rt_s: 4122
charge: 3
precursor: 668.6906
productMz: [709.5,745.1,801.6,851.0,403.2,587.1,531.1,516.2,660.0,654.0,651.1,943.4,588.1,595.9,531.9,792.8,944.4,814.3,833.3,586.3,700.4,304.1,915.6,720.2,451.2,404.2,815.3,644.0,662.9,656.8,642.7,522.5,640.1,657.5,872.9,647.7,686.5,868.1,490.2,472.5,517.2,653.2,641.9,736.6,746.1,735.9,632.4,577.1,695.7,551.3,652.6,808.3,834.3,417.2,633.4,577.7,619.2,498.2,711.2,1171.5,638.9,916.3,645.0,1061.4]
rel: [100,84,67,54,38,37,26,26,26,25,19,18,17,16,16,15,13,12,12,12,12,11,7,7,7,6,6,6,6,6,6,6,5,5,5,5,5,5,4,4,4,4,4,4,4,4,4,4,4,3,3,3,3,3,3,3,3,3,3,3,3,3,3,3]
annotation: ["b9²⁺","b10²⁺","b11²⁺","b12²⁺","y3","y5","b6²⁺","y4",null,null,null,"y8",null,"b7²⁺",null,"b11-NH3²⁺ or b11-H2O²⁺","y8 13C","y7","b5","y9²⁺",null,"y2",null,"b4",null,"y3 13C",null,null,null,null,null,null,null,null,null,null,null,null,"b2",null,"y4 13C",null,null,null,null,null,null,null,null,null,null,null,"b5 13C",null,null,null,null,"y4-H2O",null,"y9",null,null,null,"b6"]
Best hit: (+304.21)-ANDDLK(+100.02)ENIAIVER, 0.90
Chemical formula: C79[13C]7H143N21[15N]2O31; Calculated monoisotopic mass: 2003.0496 Da; Precursor error: +0.2 ppm; Explained intensity: 69%; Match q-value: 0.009; Neutral mass: 2003.050 Da

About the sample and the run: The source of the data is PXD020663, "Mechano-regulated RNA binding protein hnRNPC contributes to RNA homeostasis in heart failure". In terms of species, the sample is from Homo sapiens. Cleavage enzyme: trypsin. Run on Orbitrap Fusion Lumos, fragmented with CID. MS2 resolution: low (0.5 m/z tolerance).